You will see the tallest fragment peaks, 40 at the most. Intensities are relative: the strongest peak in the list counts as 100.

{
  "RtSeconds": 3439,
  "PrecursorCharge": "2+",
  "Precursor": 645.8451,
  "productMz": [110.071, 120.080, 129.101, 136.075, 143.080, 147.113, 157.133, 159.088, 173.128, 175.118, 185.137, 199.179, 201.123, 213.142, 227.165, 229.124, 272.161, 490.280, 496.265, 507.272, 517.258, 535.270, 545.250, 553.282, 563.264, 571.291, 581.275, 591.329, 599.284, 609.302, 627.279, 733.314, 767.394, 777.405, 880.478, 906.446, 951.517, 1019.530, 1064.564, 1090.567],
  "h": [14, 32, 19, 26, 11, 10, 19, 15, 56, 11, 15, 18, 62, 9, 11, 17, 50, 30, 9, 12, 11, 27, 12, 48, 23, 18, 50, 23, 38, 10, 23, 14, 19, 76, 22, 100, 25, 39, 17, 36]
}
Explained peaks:
* 906.446 = y7
* 777.405 = y6
* 201.123 = b2
* 173.128 = a2
* 272.161 = b3
* 1019.530 = y8
* 1090.567 = y9
* 120.080 = imm(F)
* 490.280 = y4
* 591.329 = y5
* 175.118 = y1
Candidate: SLAIEWTPFAR
Estimated probability: 99%
Mods: none; Chemical formula: C61H91N15O16; Calculated monoisotopic mass: 1289.6768 Da; Precursor mass error: -0.9 ppm; Explained intensity: 48%; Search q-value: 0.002; Order not fixed by the main ion series: S1-L2, P8-A10

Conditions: Protease for the digest: trypsin.